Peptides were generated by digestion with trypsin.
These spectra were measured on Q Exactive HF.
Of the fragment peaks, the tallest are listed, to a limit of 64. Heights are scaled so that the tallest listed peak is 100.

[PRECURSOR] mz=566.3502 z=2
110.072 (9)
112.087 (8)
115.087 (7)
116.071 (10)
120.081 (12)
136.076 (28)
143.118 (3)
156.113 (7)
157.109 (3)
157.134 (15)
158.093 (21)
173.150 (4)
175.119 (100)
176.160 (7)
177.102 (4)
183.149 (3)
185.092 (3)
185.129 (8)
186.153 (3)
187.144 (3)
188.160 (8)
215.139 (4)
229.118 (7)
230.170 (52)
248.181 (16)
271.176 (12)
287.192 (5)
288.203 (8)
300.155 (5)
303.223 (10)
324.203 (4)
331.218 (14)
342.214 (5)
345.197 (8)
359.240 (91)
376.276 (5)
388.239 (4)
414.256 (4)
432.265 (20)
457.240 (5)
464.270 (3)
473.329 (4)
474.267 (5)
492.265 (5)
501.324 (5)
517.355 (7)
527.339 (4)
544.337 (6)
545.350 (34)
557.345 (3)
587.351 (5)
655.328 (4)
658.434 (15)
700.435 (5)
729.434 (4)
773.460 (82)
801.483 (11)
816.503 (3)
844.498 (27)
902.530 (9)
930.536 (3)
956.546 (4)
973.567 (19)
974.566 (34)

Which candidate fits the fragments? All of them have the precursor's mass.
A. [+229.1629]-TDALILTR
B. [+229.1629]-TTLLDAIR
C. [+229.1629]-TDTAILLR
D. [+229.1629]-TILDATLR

Candidate B, [+229.1629]-TTLLDAIR. b and y ions matched: 3 for A, 13 for B, 5 for C and 5 for D.

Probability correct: 99%
Fragment assignments: 175.119 -> y1 | 288.203 -> y2 | 359.240 -> y3 | 474.267 -> y4 | 587.351 -> y5 | 700.435 -> y6 | 801.483 -> y7 | 331.218 -> b1 | 432.265 -> b2 | 545.350 -> b3 | 658.434 -> b4 | 773.460 -> b5 | 844.498 -> b6 | 157.109 -> y1-H2O | 158.093 -> y1-NH3 | 271.176 -> y2-NH3 | 342.214 -> y3-NH3 | 457.240 -> y4-NH3 | 414.256 -> b2-H2O | 527.339 -> b3-H2O | 303.223 -> a1 | 517.355 -> a3 | 816.503 -> a6 | 557.345 -> precursor-H2O++ | 157.134 -> int AI-CO | 185.129 -> int AI | 187.144 -> int TL-CO | 215.139 -> int TL | 229.118 -> int LD | 300.155 -> int LDA | 112.087 -> immonium R-NH3 | 230.170 -> intact tag